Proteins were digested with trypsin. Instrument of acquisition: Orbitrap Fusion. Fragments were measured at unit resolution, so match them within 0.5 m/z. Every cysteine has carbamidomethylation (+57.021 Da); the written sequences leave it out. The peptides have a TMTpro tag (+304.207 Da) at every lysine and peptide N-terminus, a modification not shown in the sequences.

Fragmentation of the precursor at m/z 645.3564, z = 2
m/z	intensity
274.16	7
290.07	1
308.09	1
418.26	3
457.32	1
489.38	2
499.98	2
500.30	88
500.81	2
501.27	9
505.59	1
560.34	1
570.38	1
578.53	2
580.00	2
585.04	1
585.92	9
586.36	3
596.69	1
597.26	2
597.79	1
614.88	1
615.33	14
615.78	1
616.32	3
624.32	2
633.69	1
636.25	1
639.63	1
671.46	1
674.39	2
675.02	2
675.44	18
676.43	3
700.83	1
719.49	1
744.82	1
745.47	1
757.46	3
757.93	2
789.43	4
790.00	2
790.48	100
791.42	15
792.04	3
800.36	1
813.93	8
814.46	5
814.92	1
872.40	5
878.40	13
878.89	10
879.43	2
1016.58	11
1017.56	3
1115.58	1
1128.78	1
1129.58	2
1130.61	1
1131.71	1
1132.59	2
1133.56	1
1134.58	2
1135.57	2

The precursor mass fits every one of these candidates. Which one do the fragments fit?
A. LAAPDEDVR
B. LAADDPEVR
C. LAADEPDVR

B, namely LAADDPEVR.

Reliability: confident, 99%
Peak annotations:
274.16  y2
500.30  y4
615.33  y5
872.40  y8
418.26  b1
675.44  b4
790.48  b5
1016.58  b7
676.43  b4 isotope
791.42  b5 isotope
1017.56  b7 isotope